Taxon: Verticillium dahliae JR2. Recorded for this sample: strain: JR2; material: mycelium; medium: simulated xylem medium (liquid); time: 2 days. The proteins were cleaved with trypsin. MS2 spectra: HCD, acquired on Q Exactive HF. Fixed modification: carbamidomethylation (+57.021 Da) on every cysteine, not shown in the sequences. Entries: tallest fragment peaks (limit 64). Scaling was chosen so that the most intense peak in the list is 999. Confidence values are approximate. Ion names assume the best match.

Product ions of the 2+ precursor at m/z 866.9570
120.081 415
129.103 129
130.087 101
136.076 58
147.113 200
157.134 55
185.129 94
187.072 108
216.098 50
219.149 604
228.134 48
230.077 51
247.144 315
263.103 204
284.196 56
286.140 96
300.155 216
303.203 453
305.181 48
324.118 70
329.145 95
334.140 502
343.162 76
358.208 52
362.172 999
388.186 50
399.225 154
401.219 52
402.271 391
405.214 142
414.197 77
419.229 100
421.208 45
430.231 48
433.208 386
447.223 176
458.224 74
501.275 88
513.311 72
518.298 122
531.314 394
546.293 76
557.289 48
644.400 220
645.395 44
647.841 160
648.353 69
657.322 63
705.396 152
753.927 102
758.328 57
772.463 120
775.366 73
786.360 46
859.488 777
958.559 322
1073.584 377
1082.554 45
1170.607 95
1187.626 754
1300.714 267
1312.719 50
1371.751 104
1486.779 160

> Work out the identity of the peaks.
120.081  immonium F
129.103  y1-H2O+
130.087  y1-NH3+
147.113  y1+
157.134  AL-CO internal
185.129  AL internal
187.072  DA internal
216.098  SQ internal
219.149  a2+
228.134  LN internal
230.077  ND internal
247.144  b2+
263.103  FD internal
286.140  EVG internal
300.155  DAL internal
303.203  y3+
329.145  NDV internal
334.140  FDA internal
343.162  LND internal
362.172  b3+
399.225  IEVG internal
402.271  y4+
405.214  a4+
414.197  DALN internal
433.208  b4+
447.223  FDAL internal
458.224  SQIE internal
518.298  a5+
531.314  y5+
546.293  b5+
644.400  y6+
772.463  y7+
775.366  b7+
859.488  y8+
958.559  y9+
1073.584  y10+
1170.607  y11-NH3+
1187.626  y11+
1300.714  y12+
1371.751  y13+
1486.779  y14+

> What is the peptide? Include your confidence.
VFDALNDVSQIEVGVK, 99%

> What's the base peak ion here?
m/z: 362.172 | Ion: b3+ | Description: the first 3 residues (VFD), charge 1+

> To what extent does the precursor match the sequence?
Expected m/z 866.9594; deviation -2.8 ppm.